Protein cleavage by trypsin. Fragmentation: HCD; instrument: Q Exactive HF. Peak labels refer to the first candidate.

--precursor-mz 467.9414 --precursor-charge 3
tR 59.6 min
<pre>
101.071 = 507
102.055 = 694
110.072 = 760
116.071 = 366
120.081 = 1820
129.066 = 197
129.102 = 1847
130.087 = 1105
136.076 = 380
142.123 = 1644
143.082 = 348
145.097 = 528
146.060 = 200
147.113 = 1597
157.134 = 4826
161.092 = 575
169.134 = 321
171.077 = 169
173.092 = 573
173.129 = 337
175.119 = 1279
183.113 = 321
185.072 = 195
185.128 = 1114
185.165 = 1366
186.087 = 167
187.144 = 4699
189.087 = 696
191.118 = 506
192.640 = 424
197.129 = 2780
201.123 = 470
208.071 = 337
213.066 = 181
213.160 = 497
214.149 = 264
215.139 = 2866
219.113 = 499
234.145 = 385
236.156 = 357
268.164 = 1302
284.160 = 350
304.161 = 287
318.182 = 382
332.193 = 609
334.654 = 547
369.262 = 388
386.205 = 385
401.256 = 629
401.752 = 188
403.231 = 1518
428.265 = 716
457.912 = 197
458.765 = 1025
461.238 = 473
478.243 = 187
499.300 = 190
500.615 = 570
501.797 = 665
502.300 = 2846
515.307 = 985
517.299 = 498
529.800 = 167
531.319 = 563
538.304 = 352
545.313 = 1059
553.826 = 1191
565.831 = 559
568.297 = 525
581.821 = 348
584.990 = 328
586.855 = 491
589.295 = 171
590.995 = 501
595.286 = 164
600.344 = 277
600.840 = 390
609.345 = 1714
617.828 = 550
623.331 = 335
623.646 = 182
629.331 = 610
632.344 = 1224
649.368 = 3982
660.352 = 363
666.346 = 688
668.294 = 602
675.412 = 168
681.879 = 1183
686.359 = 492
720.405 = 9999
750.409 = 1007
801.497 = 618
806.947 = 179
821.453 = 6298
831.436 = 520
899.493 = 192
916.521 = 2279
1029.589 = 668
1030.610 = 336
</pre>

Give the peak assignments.
147.113 y1
234.145 y2
801.497 y7
401.256 y7²⁺
916.521 y8
458.765 y8²⁺
515.307 y9²⁺
565.831 y10²⁺
609.345 y11²⁺
185.128 b2
129.102 y1-H2O
130.087 y1-NH3
173.092 y3-NH3²⁺
899.493 y8-NH3
600.344 y11-H2O²⁺
157.134 a2
101.071 immonium Q

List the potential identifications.
* AISTLN[+0.9840]GLRLQSK | 99%

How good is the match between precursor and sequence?
The computed m/z is 467.9402; the error is therefore +2.6 ppm.

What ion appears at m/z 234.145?
m/z 234.145 corresponds to y2, i.e. the last 2 residues (SK), charge 1+.

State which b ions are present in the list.
b2.